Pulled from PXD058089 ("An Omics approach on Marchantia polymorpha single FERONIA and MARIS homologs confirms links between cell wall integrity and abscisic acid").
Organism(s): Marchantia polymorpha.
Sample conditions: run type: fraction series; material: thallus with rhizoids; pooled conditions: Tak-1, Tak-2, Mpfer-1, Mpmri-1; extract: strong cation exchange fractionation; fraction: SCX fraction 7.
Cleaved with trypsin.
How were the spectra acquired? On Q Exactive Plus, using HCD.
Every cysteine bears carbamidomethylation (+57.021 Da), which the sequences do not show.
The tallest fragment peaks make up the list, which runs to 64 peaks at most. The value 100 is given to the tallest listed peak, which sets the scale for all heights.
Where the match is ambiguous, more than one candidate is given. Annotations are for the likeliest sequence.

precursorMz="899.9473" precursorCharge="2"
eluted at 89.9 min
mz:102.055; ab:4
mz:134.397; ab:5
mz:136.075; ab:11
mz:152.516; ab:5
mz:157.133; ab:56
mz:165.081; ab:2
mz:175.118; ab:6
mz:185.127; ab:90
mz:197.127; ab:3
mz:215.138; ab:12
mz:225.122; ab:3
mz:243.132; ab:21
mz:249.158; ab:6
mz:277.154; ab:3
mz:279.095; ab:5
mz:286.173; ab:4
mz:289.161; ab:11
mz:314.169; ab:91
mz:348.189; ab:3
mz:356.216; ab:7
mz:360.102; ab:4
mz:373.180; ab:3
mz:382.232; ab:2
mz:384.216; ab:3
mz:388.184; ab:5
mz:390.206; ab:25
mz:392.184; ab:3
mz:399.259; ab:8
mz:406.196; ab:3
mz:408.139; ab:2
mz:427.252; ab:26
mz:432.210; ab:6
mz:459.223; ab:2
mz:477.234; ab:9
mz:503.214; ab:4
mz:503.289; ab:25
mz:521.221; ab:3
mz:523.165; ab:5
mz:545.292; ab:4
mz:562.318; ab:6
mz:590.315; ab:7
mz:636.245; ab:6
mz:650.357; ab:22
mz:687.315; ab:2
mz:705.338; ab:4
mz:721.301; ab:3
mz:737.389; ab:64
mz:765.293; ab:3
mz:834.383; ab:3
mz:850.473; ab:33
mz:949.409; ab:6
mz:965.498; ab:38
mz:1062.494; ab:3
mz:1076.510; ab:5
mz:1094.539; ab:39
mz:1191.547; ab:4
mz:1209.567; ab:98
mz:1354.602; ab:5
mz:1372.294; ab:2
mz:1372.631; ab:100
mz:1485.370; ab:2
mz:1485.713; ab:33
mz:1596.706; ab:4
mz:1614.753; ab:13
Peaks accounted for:
Imm-E 102.055
Imm-Y 136.075
a(2) 157.133
y(1) 175.118
b(2) 185.127
internal-LT-H2O 197.127
internal-LT 215.138
internal-LE-H2O 225.122
internal-LE 243.132
internal-LY-CO 249.158
internal-LY 277.154
internal-YD 279.095
a(3) 286.173
y(2) 289.161
b(3) 314.169
internal-ISF 348.189
internal-LEL 356.216
internal-DED 360.102
y(3)-NH3 373.180
internal-ELY-H2O 388.184
y(3) 390.206
a(4) 399.259
internal-ELY 406.196
internal-YDE 408.139
b(4) 427.252
y(4) 503.289
internal-ELYD 521.221
internal-YDED 523.165
a(5) 562.318
b(5) 590.315
y(5) 650.357
b(6) 705.338
y(6) 737.389
b(7) 834.383
y(7) 850.473
b(8) 949.409
y(8) 965.498
b(9) 1062.494
y(9) 1094.539
y(10)-H2O 1191.547
y(10) 1209.567
y(11) 1372.631
y(12) 1485.713
y(13) 1614.753
Match: ALELYDEDISFLTNR
Confidence: almost certain, 99%
Share of listed intensity explained: 92%
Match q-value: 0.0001
Protein match: STI1 domain-containing protein (AXG93_2953s1090, A0A176WLB3)
Species: Marchantia polymorpha
Order taken from the database: A1-L2